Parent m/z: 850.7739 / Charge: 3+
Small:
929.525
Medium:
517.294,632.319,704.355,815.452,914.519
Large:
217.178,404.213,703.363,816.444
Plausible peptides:
#1 LKATNSSLVYDSNNNLIADLGAEK (fairly high)
Mods: none | Formula: C109H180N30O40 | Mass error: +1.0 ppm | Matched intensity: 80% | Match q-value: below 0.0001 | Protein's organism: Streptococcus mutans | Residues the ladder does not order: L1-L8, Y10-N15, G21-K24
Interpreted peaks: [(816.444, "y8"), (703.363, "y7"), (404.213, "y4"), (517.294, "y5"), (914.519, "b9"), (815.452, "b8"), (632.319, "y6"), (929.525, "y9")]

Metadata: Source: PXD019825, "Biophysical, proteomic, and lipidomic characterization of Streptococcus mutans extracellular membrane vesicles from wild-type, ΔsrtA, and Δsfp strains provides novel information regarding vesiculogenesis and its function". Material from Streptococcus mutans serotype C was analysed. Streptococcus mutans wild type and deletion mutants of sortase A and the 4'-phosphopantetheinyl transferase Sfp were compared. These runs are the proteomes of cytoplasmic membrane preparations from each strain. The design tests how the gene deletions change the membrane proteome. Sample details: material: cytoplasmic membrane; medium: Terleckyj defined medium; genotype: sfp deletion. The enzyme used for digestion was trypsin. MS instrument: Q Exactive HF.